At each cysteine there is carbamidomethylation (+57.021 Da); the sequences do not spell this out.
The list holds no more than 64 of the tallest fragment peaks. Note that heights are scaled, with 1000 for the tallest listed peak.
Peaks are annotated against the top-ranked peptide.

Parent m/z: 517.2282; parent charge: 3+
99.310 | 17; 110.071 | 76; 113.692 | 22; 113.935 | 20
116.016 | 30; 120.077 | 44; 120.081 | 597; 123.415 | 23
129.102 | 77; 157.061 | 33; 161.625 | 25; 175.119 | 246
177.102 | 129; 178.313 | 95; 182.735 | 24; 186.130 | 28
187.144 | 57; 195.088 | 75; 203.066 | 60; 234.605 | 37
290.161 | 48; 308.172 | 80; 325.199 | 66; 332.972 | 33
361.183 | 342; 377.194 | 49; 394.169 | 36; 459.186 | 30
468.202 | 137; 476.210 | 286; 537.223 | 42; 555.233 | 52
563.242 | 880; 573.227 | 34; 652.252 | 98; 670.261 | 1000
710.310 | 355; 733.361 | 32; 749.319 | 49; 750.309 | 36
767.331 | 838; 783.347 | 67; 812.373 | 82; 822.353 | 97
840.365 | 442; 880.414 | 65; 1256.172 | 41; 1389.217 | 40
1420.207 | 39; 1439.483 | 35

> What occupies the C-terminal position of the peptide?
Arginine, R.

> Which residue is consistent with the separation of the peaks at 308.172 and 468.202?
The interval measures 160.030 and matches cysteine (C) with carbamidomethylation, residue mass 160.031.

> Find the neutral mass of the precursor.
Neutral mass: 1548.663 Da; formula: (m/z − 1.00728) × 3.

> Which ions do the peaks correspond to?
y1 +R: 175.119
y3 +AD: 361.183
y4 +D: 476.210
y5 +S: 563.242
y6 +F: 710.310
y7 +G: 767.331
y8 +L: 880.414
b2 +HG: 195.088
b3 +L: 308.172
b4 +C: 468.202
b4^2: 234.605
b5 +S: 555.233
b6 +D: 670.261
b7 +L: 783.347
b8 +G: 840.365
y4-17: 459.186
y7-18: 749.319
y7-17: 750.309
b3-18: 290.161
b5-18: 537.223
b6-18: 652.252
b8-18: 822.353
a8: 812.373
int SD: 203.066
imm(H): 110.071
imm(F): 120.081

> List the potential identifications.
HGLCSDLGFSDADR
Confidence in the match: 99%
Next best: none